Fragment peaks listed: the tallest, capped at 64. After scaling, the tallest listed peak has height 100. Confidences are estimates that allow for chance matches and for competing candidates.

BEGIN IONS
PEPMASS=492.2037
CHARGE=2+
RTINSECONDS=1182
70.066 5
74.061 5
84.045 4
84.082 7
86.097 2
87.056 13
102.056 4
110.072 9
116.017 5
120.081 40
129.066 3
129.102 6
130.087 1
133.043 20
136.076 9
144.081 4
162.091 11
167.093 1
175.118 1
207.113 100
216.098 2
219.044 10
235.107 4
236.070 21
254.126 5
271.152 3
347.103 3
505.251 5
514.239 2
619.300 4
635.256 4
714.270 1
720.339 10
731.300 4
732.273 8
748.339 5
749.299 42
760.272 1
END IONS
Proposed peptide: SFNRNE[Carbamidomethyl]C[Carbamidomethyl], probable, 90%
Modifications: carbamidomethylation on E6 and carbamidomethylation on C7; Formula: C38H58N14O15S; Precursor mass error: +0.2 ppm; Explained intensity: 64%; Observed mass: 982.393 Da; Order not shown by the fragments: S1-F2, E6-C7
Peaks accounted for: a2+ 207.113 | y5+ 749.299 | imm F 120.081 | imm C(cam) 133.043 | imm N 87.056 | y5-NH3+ 732.273 | b4+ 505.251 | b2+ 235.107 | y4+ 635.256 | b5+ 619.300 | y2-H2O+ 347.103 | NR internal 271.152

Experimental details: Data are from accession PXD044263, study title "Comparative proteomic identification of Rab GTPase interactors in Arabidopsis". The biological source of the sample is Arabidopsis thaliana. Digest: trypsin. MS used: Q Exactive.